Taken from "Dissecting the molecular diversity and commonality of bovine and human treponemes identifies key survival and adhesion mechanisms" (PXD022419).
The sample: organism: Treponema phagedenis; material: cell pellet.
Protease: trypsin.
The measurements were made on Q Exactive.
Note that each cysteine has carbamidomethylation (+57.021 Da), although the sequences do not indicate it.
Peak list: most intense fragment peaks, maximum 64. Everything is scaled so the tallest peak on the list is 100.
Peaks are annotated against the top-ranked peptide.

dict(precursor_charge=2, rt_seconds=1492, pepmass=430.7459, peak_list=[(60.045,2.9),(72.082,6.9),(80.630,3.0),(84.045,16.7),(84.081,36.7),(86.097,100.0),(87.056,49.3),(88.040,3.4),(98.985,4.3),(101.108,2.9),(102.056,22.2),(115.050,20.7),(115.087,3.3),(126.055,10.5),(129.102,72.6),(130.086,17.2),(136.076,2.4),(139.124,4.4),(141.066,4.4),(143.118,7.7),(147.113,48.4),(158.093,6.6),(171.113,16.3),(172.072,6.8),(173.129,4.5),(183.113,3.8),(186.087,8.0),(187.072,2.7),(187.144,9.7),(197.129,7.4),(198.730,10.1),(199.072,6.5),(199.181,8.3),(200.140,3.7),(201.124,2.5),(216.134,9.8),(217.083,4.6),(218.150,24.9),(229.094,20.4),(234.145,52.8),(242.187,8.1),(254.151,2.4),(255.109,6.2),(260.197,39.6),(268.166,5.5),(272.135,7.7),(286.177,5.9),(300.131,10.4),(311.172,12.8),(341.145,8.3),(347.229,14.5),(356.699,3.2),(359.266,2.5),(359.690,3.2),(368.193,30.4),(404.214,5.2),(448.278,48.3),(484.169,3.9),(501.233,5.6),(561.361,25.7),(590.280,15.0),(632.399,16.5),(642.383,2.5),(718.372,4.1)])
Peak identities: 86.097 imm. L/I, 129.102 y1-H2O, 234.145 y2, 87.056 a2, 147.113 y1, 448.278 y4, 84.081 imm. K-NH3, 561.361 y5, 115.050 b2, 229.094 b3, 130.086 y1-NH3, 632.399 y6, 347.229 y3, 300.131 b4, 216.134 y2-H2O, 186.087 int(NA), 272.135 a4, 172.072 int(GN), 158.093 int(NA-CO), 286.177 int(AIT), 268.166 int(AIT-H2O), 173.129 int(IS-CO), 183.113 int(IS-H2O), 101.108 imm. K, 60.045 imm. S, 201.124 int(IS)
Assignment: GGNAITISK
Confidence: 0.99
Runners-up: none found
Chemical formula: C36H65N11O13
Monoisotopic mass: 859.4763 Da
Explained intensity: 64%
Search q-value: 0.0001
From protein: Signal recognition particle-docking protein FtsY (ftsY, A0A0B7GXF9)
Location: 250-258
Precursor neutral mass: 859.477 Da
Stretches of unproven order: none